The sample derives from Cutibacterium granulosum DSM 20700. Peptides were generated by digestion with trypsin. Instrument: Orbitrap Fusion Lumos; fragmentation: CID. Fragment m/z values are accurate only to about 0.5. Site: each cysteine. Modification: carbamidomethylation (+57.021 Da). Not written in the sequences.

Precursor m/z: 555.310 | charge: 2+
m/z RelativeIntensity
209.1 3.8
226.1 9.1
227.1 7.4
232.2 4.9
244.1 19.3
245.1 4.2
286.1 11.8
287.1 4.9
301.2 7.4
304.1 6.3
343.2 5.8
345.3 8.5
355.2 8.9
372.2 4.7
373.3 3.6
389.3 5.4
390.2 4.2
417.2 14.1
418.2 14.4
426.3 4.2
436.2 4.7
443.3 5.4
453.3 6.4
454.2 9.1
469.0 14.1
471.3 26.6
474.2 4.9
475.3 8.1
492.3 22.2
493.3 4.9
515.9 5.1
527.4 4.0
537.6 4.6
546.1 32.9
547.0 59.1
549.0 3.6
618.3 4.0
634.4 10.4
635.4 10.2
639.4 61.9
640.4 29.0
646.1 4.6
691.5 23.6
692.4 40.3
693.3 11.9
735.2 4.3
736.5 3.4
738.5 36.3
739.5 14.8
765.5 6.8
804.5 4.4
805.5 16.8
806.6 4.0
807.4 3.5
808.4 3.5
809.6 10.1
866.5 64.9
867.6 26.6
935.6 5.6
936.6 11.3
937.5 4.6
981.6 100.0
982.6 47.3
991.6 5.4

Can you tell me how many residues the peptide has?
The peptide is 10 residues long.

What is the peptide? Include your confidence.
KDGAVFFLGR
Match confidence: near certain
Also possible: -

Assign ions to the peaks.
226.1 [b2-H2O], 232.2 [y2], 244.1 [b2], 301.2 [b3], 345.3 [y3], 355.2 [b4-NH3], 372.2 [b4], 443.3 [a5], 453.3 [b5-H2O], 454.2 [b5-NH3], 471.3 [b5], 475.3 [y4-NH3], 492.3 [y4], 493.3 [y4 isotope], 546.1 [prec-H2O(2+)], 618.3 [b6], 639.4 [y5], 640.4 [y5 isotope], 738.5 [y6], 739.5 [y6 isotope], 765.5 [b7], 809.6 [y7], 866.5 [y8], 867.6 [y8 isotope], 935.6 [b9], 981.6 [y9], 982.6 [y9 isotope]

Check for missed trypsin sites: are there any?
Missed cleavage count: 1; located after K1.

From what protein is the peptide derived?
Glutamine--fructose-6-phosphate aminotransferase [isomerizing] (glmS, A0A9X5R205), residues 467 to 476; number of other genes with the same peptide: 1.

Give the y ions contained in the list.
y2, y3, y4, y5, y6, y7, y8 and y9.